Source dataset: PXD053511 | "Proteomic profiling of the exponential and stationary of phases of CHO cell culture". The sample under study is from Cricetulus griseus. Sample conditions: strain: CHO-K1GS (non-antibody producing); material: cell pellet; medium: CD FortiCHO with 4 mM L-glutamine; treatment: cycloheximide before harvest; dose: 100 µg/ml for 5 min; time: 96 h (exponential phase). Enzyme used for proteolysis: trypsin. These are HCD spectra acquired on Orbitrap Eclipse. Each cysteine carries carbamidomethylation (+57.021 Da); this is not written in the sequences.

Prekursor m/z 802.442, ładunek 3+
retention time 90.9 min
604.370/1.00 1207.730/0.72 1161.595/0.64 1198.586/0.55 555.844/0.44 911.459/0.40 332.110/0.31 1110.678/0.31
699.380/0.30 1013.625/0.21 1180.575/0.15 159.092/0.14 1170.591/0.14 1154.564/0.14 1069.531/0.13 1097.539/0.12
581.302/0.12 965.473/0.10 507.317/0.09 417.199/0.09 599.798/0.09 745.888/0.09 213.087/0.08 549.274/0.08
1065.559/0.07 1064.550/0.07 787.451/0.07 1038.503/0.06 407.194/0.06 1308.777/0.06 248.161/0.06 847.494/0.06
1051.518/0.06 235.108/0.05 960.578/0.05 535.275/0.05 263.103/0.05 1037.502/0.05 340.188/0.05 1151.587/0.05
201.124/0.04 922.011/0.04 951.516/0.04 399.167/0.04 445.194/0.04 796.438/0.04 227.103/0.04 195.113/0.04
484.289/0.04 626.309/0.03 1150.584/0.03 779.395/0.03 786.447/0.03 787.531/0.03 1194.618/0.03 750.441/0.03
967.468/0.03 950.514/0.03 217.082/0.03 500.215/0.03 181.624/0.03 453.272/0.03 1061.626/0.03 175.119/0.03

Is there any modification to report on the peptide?
No reportable modification.

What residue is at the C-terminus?
It is lysine (K).

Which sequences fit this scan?
VREVSQPDWTPPPEVTLLLTK
Posterior probability: 0.99

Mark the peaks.
159.09 [immonium W]; 195.11 [internal PP]; 201.12 [internal VT]; 213.09 [internal PD]; 227.10 [internal PE]; 248.16 [y2+]; 399.17 [internal PDW]; 484.29 [b4+]; 500.22 [internal PDWT]; 507.32 [y9++]; 549.27 [b9++]; 555.84 [y10++]; 599.80 [b10++]; 604.37 [y11++]; 699.38 [b6+]; 787.53 [y7+]; 796.44 [b7+]; 911.46 [b8+]; 1013.63 [y9+]; 1097.54 [b9+]; 1110.68 [y10+]; 1170.59 [a10+]; 1180.58 [b10-H2O+]; 1198.59 [b10+]; 1207.73 [y11+]; 1308.78 [y12+]
Likely also present: TDDIPVWDQEFLK/2 at m/z 803.40, with 217.08 [b2+]; 332.11 [b3+]; 445.19 [b4+]; 779.40 [y6+]; 965.47 [y7+]; 1064.55 [y8+]; 1161.60 [y9+]